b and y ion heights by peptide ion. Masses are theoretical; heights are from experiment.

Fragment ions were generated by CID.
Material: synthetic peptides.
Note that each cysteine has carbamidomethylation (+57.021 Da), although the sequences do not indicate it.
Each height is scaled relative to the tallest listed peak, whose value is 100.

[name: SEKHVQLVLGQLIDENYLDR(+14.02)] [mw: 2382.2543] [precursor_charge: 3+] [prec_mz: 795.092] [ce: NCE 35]
#Ion m/z, RelativeIntensity, Ion
304.162, 3, y2+
355.185, 1, b6++
411.727, 3, b7++
417.246, 6, y3+
461.261, 6, b8++
482.236, 1, b4+
517.803, 14, b9++
526.256, 2, y8++
546.314, 4, b10++
580.309, 11, y4+
581.304, 7, b5+
582.798, 5, y9++
610.343, 32, b11++
646.828, 4, y10++
666.885, 100, b12++
675.338, 5, y11++
694.352, 23, y5+
709.363, 17, b6+
723.427, 89, b13++
731.880, 18, y12++
780.941, 27, b14++
781.415, 16, y13++
822.447, 9, b7+
823.394, 24, y6+
837.957, 3, y14++
845.462, 22, b15++
902.484, 13, b16++
921.515, 23, b8+
938.421, 80, y7+
951.520, 2, y16++
984.015, 9, b17++
1020.050, 4, y17++
1034.599, 18, b9+
1040.557, 20, b18++
1051.505, 77, y8+
1084.097, 1, y18++
1091.621, 5, b10+
1098.071, 16, b19++
1164.589, 18, y9+
1219.679, 5, b11+
1292.648, 2, y10+
1332.763, 5, b12+
1349.670, 10, y11+
1462.754, 2, y12+
$$$$

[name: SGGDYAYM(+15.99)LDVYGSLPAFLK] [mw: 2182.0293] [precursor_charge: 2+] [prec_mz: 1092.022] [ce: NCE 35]
#Ion m/z, RelativeIntensity, Ion
317.109, 2, b4+
407.265, 10, y3+
478.302, 3, y4+
480.173, 4, b5+
547.816, 2, y10++
551.210, 13, b6+
575.355, 96, y5+
688.439, 22, y6+
714.273, 18, b7+
775.471, 22, y7+
832.493, 85, y8+
852.439, 1, y15++
861.308, 14, b8+
933.971, 5, y16++
974.392, 29, b9+
991.484, 3, y17++
995.556, 100, y9+
1019.995, 5, y18++
1048.506, 10, y19++
1094.625, 2, y10+
1188.488, 46, b11+
1209.651, 41, y11+
1322.735, 34, y12+
1351.551, 49, b12+
1408.573, 10, b13+
1469.771, 46, y13+
1495.605, 11, b14+
1608.689, 38, b15+
1632.834, 39, y14+
1703.871, 16, y15+
1776.779, 10, b17+
1923.847, 9, b18+
$$$$

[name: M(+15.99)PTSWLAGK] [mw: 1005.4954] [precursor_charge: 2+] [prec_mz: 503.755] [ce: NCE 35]
#Ion m/z, RelativeIntensity, Ion
147.113, 11, y1+
204.134, 37, y2+
245.095, 89, b2+
275.171, 74, y3+
346.143, 11, b3+
388.255, 37, y4+
574.335, 26, y5+
661.367, 58, y6+
732.339, 21, b6+
762.414, 100, y7+
803.376, 16, b7+
859.467, 68, y8+
860.397, 32, b8+
$$$$

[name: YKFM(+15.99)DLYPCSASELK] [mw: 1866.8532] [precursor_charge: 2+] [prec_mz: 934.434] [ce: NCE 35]
#Ion m/z, RelativeIntensity, Ion
292.166, 2, b2+
439.234, 3, b3+
476.271, 2, y4+
547.309, 2, y5+
586.269, 2, b4+
634.341, 3, y6+
701.296, 9, b5+
788.855, 2, y13++
794.371, 2, y7+
814.380, 14, b6+
852.902, 5, y14++
861.381, 2, b14++
891.424, 100, y8+
977.444, 43, b7+
1054.487, 37, y9+
1167.571, 22, y10+
1234.527, 2, b9+
1282.598, 11, y11+
1321.559, 2, b10+
1392.596, 3, b11+
1429.634, 7, y12+
1576.702, 15, y13+
1608.671, 6, b13+
1721.755, 3, b14+
$$$$

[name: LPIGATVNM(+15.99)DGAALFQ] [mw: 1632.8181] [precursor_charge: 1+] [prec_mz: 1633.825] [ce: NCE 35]
#Ion m/z, RelativeIntensity, Ion
553.334, 3, b6+
606.325, 4, y6+
652.403, 7, b7+
721.352, 5, y7+
766.446, 14, b8+
868.387, 11, y8+
913.481, 9, b9+
982.430, 35, y9+
1028.508, 87, b10+
1081.498, 6, y10+
1085.530, 6, b11+
1156.567, 28, b12+
1182.546, 11, y11+
1227.604, 64, b13+
1253.583, 3, y12+
1310.604, 34, y13+
1340.688, 77, b14+
1423.689, 46, y14+
1487.756, 100, b15+
1520.741, 14, y15+
$$$$

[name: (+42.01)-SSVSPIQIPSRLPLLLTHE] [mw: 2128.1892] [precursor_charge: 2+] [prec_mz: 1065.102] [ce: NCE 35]
#Ion m/z, RelativeIntensity, Ion
316.150, 3, b3+
386.167, 12, y3+
403.182, 7, b4+
499.251, 11, y4+
500.235, 3, b5+
546.332, 2, y9++
589.848, 2, y10++
597.828, 5, b11++
612.335, 8, y5+
613.319, 8, b6+
638.375, 2, y11++
654.370, 4, b12++
694.917, 4, y12++
702.896, 4, b13++
725.419, 6, y6+
741.378, 4, b7+
759.438, 8, b14++
815.488, 2, y14++
815.980, 4, b15++
822.472, 19, y7+
854.462, 16, b8+
864.014, 36, y15++
872.522, 2, b16++
907.530, 22, y16++
923.046, 2, b17++
935.556, 9, y8+
951.515, 6, b9+
957.065, 5, y17++
991.575, 18, b18++
1000.581, 19, y18++
1038.547, 3, b10+
1091.657, 2, y9+
1178.689, 4, y10+
1194.648, 7, b11+
1275.742, 100, y11+
1307.732, 26, b12+
1388.826, 18, y12+
1404.785, 2, b13+
1516.885, 5, y13+
1517.869, 16, b14+
1629.969, 3, y14+
1630.953, 24, b15+
1727.021, 11, y15+
1744.037, 31, b16+
1814.053, 3, y16+
1845.084, 28, b17+
$$$$

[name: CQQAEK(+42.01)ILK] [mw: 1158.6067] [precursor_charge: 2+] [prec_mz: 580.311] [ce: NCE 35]
#Ion m/z, RelativeIntensity, Ion
260.197, 14, y2+
272.197, 17, y4++
289.096, 32, b2+
336.718, 1, y5++
372.237, 1, y6++
373.281, 13, y3+
394.174, 2, b6++
417.155, 26, b3+
436.266, 3, y7++
450.716, 3, b7++
488.192, 13, b4+
500.295, 2, y8++
507.258, 3, b8++
543.386, 34, y4+
617.235, 20, b5+
672.429, 31, y5+
743.466, 76, y6+
787.340, 10, b6+
871.525, 100, y7+
900.424, 16, b7+
999.583, 2, y8+
1013.508, 24, b8+
$$$$

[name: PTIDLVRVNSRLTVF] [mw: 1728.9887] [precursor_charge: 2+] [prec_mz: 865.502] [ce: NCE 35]
#Ion m/z, RelativeIntensity, Ion
427.219, 10, b4+
540.303, 5, b5+
546.320, 2, y9++
595.854, 3, y10++
626.362, 12, b11++
635.388, 7, y5+
639.371, 4, b6+
652.396, 100, y11++
682.904, 3, b12++
709.909, 11, y12++
722.420, 6, y6+
733.428, 19, b13++
766.451, 7, y13++
782.962, 25, b14++
795.472, 10, b7+
816.975, 8, y14++
836.462, 13, y7+
894.541, 5, b8+
935.531, 19, y8+
1008.584, 9, b9+
1091.632, 2, y9+
1095.616, 3, b10+
1190.700, 1, y10+
1303.784, 1, y11+
$$$$

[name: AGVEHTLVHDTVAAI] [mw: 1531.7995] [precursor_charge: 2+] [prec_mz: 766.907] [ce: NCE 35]
#Ion m/z, RelativeIntensity, Ion
494.236, 2, b5+
530.265, 3, b10++
580.788, 15, b11++
588.822, 1, y11++
595.283, 3, b6+
630.323, 25, b12++
653.344, 2, y12++
665.841, 100, b13++
701.360, 80, b14++
702.878, 3, y13++
708.367, 4, b7+
726.378, 7, y7+
731.388, 1, y14++
807.436, 8, b8+
825.446, 2, y8+
938.531, 1, y9+
944.495, 4, b9+
1039.578, 2, y10+
1059.522, 4, b10+
1160.569, 2, b11+
1176.637, 1, y11+
1259.638, 3, b12+
$$$$

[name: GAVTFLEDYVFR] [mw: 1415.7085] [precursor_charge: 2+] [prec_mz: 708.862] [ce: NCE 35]
#Ion m/z, RelativeIntensity, Ion
228.134, 3, b3+
322.187, 32, y2+
329.182, 11, b4+
421.256, 26, y3+
476.250, 19, b5+
544.774, 5, y8++
584.319, 22, y4+
589.334, 30, b6+
595.298, 29, y9++
644.832, 16, y10++
680.351, 64, y11++
699.346, 45, y5+
718.377, 5, b7+
828.389, 89, y6+
833.404, 14, b8+
941.473, 100, y7+
996.467, 18, b9+
1088.541, 42, y8+
1095.536, 34, b10+
1189.589, 27, y9+
1242.604, 9, b11+
$$$$

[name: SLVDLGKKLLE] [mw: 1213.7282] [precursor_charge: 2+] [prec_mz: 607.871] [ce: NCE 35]
#Ion m/z, RelativeIntensity, Ion
201.123, 25, b2+
261.145, 14, y2+
300.192, 11, b3+
315.713, 3, y5++
344.224, 2, y6++
357.213, 3, b7++
374.229, 6, y3+
400.766, 13, y7++
415.219, 25, b4+
421.261, 4, b8++
458.279, 27, y8++
477.803, 17, b9++
502.324, 19, y4+
507.813, 100, y9++
528.303, 21, b5+
534.345, 71, b10++
564.355, 16, y10++
585.324, 34, b6+
630.419, 12, y5+
687.440, 63, y6+
713.419, 7, b7+
800.524, 35, y7+
841.514, 15, b8+
915.551, 45, y8+
954.598, 26, b9+
1014.619, 19, y9+
1067.682, 6, b10+
$$$$

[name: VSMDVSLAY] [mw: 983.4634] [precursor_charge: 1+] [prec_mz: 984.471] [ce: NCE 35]
#Ion m/z, RelativeIntensity, Ion
433.175, 12, b4+
453.234, 3, y4+
532.244, 10, b5+
552.303, 4, y5+
619.276, 5, b6+
667.330, 1, y6+
732.360, 39, b7+
798.370, 2, y7+
803.397, 100, b8+
$$$$

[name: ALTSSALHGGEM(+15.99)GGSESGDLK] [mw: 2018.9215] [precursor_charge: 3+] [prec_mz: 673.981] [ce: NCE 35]
#Ion m/z, RelativeIntensity, Ion
260.197, 5, y2+
286.176, 3, b3+
432.245, 3, y4+
460.240, 1, b5+
498.719, 8, y10++
512.757, 3, b11++
519.277, 7, y5+
531.277, 2, b6+
563.240, 2, y11++
586.274, 11, b12++
614.785, 7, b13++
620.262, 6, y13++
643.296, 9, b14++
644.361, 10, b7+
648.320, 6, y6+
686.812, 4, b15++
688.791, 7, y14++
735.352, 7, y7+
745.333, 14, y15++
751.333, 6, b16++
781.420, 16, b8+
792.373, 6, y8+
794.849, 4, b17++
823.360, 1, b18++
824.368, 20, y17++
849.395, 13, y9+
867.884, 30, y18++
880.873, 8, b19++
895.463, 1, b10+
918.407, 100, y19++
937.415, 6, b20++
996.430, 2, y10+
1024.506, 4, b11+
$$$$

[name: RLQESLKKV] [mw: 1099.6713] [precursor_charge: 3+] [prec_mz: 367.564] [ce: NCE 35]
#Ion m/z, RelativeIntensity, Ion
246.181, 12, y2+
270.192, 24, b2+
287.700, 100, y5++
352.221, 53, y6++
374.276, 12, y3+
398.251, 29, b3+
472.792, 12, y8++
487.360, 18, y4+
492.303, 71, b8++
527.294, 53, b4+
574.392, 18, y5+
614.326, 12, b5+
727.410, 12, b6+
855.505, 12, b7+
$$$$